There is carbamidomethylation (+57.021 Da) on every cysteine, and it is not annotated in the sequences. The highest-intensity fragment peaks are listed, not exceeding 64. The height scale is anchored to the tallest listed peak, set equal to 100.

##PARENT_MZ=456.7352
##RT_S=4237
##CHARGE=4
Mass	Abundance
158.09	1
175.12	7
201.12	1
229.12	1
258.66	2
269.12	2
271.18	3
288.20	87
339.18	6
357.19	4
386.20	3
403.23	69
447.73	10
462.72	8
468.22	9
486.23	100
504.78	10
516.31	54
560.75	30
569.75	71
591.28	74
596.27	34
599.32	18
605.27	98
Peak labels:
* 175.12 = y1
* 288.20 = y2
* 403.23 = y3
* 516.31 = y4
* 258.66 = y4^2+
* 447.73 = y8^2+
* 357.19 = b3
* 486.23 = b4
* 599.32 = b5
* 569.75 = b10^2+
* 605.27 = b11^2+
* 158.09 = y1-NH3
* 271.18 = y2-NH3
* 386.20 = y3-NH3
* 269.12 = b2-NH3
* 339.18 = b3-H2O
* 468.22 = b4-H2O
* 560.75 = b10-H2O^2+
* 596.27 = b11-H2O^2+
* 201.12 = IS internal
* 229.12 = LD internal
First choice: ERAEISMLEGAVLDIR with a sodium ion in place of a proton (+21.982 Da) (unlocalised)
How sure: 0.90
Protein's organism: Schistosoma japonicum
Observed mass: 1822.912 Da

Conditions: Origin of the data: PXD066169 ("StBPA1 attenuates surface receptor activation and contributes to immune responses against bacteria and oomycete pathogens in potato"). Taxonomy: Solanum tuberosum. GST-StBPA incubated with MBP-StBAK1 kinase domain (30°C, 40 min); FASP digestion with DTT/IAM and trypsin; nanoAcquity nanoLC on a C18 column with a 65 min gradient; Q Exactive, data-dependent top-10 MS/MS. Sample conditions: material: recombinant protein (GST-StBPA) in vitro kinase reaction; treatment: MBP-StBAK1 kinase domain. Digestion of the proteins employed trypsin. Measurements were performed with Q Exactive as the instrument.